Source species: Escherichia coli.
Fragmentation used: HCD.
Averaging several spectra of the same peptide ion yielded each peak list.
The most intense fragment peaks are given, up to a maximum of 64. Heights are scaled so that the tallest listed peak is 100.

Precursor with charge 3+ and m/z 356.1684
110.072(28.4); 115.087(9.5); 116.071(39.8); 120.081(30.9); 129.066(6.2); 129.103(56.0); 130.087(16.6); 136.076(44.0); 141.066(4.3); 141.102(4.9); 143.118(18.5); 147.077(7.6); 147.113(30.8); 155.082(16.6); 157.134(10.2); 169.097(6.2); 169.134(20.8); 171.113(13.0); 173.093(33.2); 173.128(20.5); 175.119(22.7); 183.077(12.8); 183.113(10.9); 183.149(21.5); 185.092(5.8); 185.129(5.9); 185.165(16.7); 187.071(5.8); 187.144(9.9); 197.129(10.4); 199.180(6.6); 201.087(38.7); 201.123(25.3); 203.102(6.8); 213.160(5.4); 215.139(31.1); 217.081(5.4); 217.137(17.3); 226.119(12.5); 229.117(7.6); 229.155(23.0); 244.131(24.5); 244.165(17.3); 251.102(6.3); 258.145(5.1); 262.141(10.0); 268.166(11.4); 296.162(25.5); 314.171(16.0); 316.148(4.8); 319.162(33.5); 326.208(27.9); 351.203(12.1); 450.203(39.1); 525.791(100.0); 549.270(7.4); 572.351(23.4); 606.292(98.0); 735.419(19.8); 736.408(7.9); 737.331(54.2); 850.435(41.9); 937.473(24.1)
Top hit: EALM[Oxidation]GVMGDK
Reliability: 0.99
Lower-ranked matches: none close
Molecular formula: C43H75N11O16S2
Taxon: Escherichia coli
Stretches of unproven order: E1-A2
Peak labels:
110.072(28.4) "?"; 115.087(9.5) "?"; 116.071(39.8) "?"; 120.081(30.9) "?"; 129.066(6.2) "?"; 129.103(56.0) "y1-H2O"; 130.087(16.6) "y1-NH3"; 136.076(44.0) "?"; 141.066(4.3) "?"; 141.102(4.9) "?"; 143.118(18.5) "?"; 147.077(7.6) "?"; 147.113(30.8) "y1"; 155.082(16.6) "?"; 157.134(10.2) "?"; 169.097(6.2) "?"; 169.134(20.8) "?"; 171.113(13.0) "?"; 173.093(33.2) "a2"; 173.128(20.5) "?"; 175.119(22.7) "?"; 183.077(12.8) "b2-H2O"; 183.113(10.9) "?"; 183.149(21.5) "?"; 185.092(5.8) "?"; 185.129(5.9) "?"; 185.165(16.7) "?"; 187.071(5.8) "?"; 187.144(9.9) "?"; 197.129(10.4) "?"; 199.180(6.6) "?"; 201.087(38.7) "b2"; 201.123(25.3) "?"; 203.102(6.8) "?"; 213.160(5.4) "?"; 215.139(31.1) "?"; 217.081(5.4) "?"; 217.137(17.3) "?"; 226.119(12.5) "?"; 229.117(7.6) "?"; 229.155(23.0) "?"; 244.131(24.5) "y2-H2O"; 244.165(17.3) "?"; 251.102(6.3) "?"; 258.145(5.1) "?"; 262.141(10.0) "y2"; 268.166(11.4) "?"; 296.162(25.5) "b3-H2O"; 314.171(16.0) "b3"; 316.148(4.8) "?"; 319.162(33.5) "y3"; 326.208(27.9) "?"; 351.203(12.1) "?"; 450.203(39.1) "y4"; 525.791(100.0) "?"; 549.270(7.4) "y5"; 572.351(23.4) "?"; 606.292(98.0) "y6"; 735.419(19.8) "?"; 736.408(7.9) "?"; 737.331(54.2) "?"; 850.435(41.9) "?"; 937.473(24.1) "?"